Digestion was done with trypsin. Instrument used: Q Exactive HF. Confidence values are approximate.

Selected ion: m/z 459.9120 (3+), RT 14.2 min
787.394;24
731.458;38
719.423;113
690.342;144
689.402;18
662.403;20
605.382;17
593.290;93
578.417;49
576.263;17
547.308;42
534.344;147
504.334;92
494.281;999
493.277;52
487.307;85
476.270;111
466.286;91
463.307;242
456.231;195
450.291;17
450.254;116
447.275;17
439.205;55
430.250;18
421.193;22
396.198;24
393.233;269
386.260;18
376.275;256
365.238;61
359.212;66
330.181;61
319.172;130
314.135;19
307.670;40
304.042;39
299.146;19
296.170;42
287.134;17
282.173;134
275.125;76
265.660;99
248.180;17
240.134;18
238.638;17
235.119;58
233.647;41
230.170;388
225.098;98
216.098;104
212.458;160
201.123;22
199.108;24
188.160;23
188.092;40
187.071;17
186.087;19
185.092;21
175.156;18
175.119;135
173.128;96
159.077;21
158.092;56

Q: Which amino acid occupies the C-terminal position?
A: R, arginine.

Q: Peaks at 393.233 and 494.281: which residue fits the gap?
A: Here the gap is 101.048, a match for threonine (T) with its residue mass of 101.048.

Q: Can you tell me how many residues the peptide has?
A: Peptide length = 10 residues.

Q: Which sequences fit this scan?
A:
#1 [TMT6plex]-YTPPPHHSGR	near certain, 99%

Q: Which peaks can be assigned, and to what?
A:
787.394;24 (y7)
731.458;38 (none)
719.423;113 (none)
690.342;144 (y6)
689.402;18 (none)
662.403;20 (none)
605.382;17 (none)
593.290;93 (y5)
578.417;49 (none)
576.263;17 (y5-17)
547.308;42 (none)
534.344;147 (none)
504.334;92 (none)
494.281;999 (b2)
493.277;52 (none)
487.307;85 (none)
476.270;111 (b2-18)
466.286;91 (a2)
463.307;242 (none)
456.231;195 (y4)
450.291;17 (none)
450.254;116 (none)
447.275;17 (none)
439.205;55 (y4-17)
430.250;18 (none)
421.193;22 (none)
396.198;24 (none)
393.233;269 (b1)
386.260;18 (none)
376.275;256 (none)
365.238;61 (a1)
359.212;66 (none)
330.181;61 (none)
319.172;130 (y3)
314.135;19 (none)
307.670;40 (none)
304.042;39 (none)
299.146;19 (none)
296.170;42 (none)
287.134;17 (none)
282.173;134 (none)
275.125;76 (HH internal)
265.660;99 (none)
248.180;17 (none)
240.134;18 (none)
238.638;17 (none)
235.119;58 (PH internal)
233.647;41 (none)
230.170;388 (cleaved tag)
225.098;98 (HS internal)
216.098;104 (none)
212.458;160 (none)
201.123;22 (none)
199.108;24 (TP internal)
188.160;23 (none)
188.092;40 (none)
187.071;17 (none)
186.087;19 (none)
185.092;21 (none)
175.156;18 (none)
175.119;135 (y1)
173.128;96 (none)
159.077;21 (none)
158.092;56 (y1-17)